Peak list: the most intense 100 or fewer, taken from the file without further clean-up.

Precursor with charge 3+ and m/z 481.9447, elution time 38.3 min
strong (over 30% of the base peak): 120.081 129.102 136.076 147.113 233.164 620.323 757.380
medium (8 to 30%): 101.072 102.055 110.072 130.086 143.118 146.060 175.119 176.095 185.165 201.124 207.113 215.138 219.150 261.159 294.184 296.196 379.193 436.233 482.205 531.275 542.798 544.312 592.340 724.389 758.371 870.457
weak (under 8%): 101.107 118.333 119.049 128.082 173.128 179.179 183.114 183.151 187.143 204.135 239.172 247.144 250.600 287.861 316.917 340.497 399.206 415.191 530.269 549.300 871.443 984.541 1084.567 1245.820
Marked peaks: 101.11 [K immonium]; 110.07 [H immonium]; 120.08 [F immonium]; 173.13 [int VT-CO]; 175.12 [y1]; 183.11 [int VT-H2O]; 187.14 [int TL-CO]; 201.12 [int VT]; 215.14 [int TL]; 219.15 [int FV-CO]; 233.16 [a2]; 247.14 [int FV]; 261.16 [b2]; 379.19 [y6²⁺]; 531.28 [y4-H2O]; 542.80 [y9²⁺]; 592.34 [y10²⁺]; 620.32 [y5]; 757.38 [y6]; 870.46 [y7]
Candidate: IFVTLLHAMKDR
Match probability: 99%
Competing matches: -
Chemical formula: C66H110N18O16S | Monoisotopic mass: 1442.8068 Da | Share of listed intensity explained: 49% | Backbone bonds with an ion: 6 of 11 | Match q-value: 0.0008 | Source protein: Acetyl-CoA acetyltransferase (ANACAC_00256, B0M9N4) | Position in protein: 358-369 | Organism: Anaerostipes caccae | Order not fixed by the main ion series: I1-F2, T4-L5, A8-D11

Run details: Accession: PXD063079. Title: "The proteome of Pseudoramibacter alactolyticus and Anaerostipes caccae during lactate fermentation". Organisms in this study: Anaerostipes caccae and Pseudoramibacter alactolyticus. Sample conditions: material: cells; time: mid-exponential phase. Digestion enzyme: trypsin. Instrument used: Q Exactive. Fragmentation used: HCD.